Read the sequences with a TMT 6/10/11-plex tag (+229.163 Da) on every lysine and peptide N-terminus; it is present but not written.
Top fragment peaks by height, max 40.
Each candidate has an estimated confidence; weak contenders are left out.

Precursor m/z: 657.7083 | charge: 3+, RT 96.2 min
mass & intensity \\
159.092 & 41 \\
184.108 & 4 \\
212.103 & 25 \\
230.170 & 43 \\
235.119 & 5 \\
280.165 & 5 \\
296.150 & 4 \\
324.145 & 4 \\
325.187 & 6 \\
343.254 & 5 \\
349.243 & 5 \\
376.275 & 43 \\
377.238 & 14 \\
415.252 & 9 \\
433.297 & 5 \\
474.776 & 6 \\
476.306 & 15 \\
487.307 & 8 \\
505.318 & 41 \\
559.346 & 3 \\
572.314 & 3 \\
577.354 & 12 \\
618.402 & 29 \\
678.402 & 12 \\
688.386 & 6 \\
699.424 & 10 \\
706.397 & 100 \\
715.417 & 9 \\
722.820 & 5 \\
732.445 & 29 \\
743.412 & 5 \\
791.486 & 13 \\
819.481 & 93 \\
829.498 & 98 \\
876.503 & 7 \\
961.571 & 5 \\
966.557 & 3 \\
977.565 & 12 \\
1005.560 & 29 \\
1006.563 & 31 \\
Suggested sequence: FVTEIWHPNIEK [almost certain]
Modifications: only the fixed ones | Elemental formula: C88[13C]8H145N19[15N]2O23 | Theoretical neutral mass: 1970.1031 Da | Error: -0.0 ppm | Share of listed intensity explained: 94% | Precursor neutral mass: 1970.103 Da | Order not fixed by the main ion series: none
Peak labels:
ion	m/z
b4	706.397
y5	829.498
b5	819.481
intact tag	230.170
y1	376.275
Imm-W	159.092
y2	505.318
b6 isotope	1006.563
y4	732.445
y3	618.402
b6	1005.560
int(PN)	212.103
b2	476.306
b1	377.238
a5	791.486
b3	577.354
a6	977.565
a4	678.402
y5++	415.252
y4-NH3	715.417
y2-H2O	487.307
y6-H2O++	474.776
int(PNI)	325.187
b4-H2O	688.386
int(HP)	235.119
a1	349.243
int(WH)	324.145
int(PN-CO)	184.108
int(WH-CO)	296.150
y6	966.557
b3-H2O	559.346

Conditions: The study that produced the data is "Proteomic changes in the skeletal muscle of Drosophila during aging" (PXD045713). Organism(s): Drosophila melanogaster. Proteins were digested with trypsin. Fragment spectra were generated by HCD and measured on Orbitrap Fusion.